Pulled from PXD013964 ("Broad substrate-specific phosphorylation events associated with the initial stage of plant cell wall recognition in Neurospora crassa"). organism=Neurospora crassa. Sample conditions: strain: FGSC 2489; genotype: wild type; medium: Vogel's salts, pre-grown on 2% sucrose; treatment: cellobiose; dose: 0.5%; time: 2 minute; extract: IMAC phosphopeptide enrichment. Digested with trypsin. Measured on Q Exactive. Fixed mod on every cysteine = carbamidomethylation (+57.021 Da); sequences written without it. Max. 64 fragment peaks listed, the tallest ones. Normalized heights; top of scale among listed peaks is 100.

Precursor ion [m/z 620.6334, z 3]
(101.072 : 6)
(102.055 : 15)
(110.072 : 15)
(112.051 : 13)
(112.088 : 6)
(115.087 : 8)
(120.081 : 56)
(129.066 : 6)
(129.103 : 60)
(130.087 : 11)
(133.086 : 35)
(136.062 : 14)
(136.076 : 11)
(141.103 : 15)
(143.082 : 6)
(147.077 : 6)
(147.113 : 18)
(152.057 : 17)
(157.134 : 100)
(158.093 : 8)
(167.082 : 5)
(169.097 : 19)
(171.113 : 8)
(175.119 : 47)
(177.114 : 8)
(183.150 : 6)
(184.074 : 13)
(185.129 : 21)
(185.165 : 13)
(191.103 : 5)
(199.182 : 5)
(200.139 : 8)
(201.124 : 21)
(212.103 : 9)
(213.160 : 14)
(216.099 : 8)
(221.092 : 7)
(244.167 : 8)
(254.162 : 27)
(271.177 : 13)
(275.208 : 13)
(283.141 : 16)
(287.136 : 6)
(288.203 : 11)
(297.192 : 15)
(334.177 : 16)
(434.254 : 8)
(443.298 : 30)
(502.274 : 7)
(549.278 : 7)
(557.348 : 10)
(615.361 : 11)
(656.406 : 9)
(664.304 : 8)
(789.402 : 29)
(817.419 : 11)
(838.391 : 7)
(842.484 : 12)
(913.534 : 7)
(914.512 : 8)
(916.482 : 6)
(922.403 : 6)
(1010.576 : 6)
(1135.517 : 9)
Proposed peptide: ALPRPT[Phospho]DDEEVNPAKK (high, 90%)
PTMs: phosphorylation on T6
Molecular formula: C76H127N22O30P
Mass error: -2.3 ppm
Matched intensity: 36%
Cleavages seen: 5 of 15
Protein match: RNA cytidine acetyltransferase (NAT10, V5ILM7)
Position in protein: 218-233
Measured neutral mass: 1858.878 Da
Order not fixed by the main ion series: A1-L2, P3-E10, V11-N12, P13-A14
Annotated peaks: imm. E (102.055), imm. R-NH3 (112.088), y1-H2O (129.103), y1-NH3 (130.087), y1 (147.113), a2 (157.134), b2 (185.129), y2 (275.208), NPA internal (283.141), PAK internal (297.192), y4 (443.298), y6 (656.406), y14-H3PO4++ (789.402), y14++ (838.391)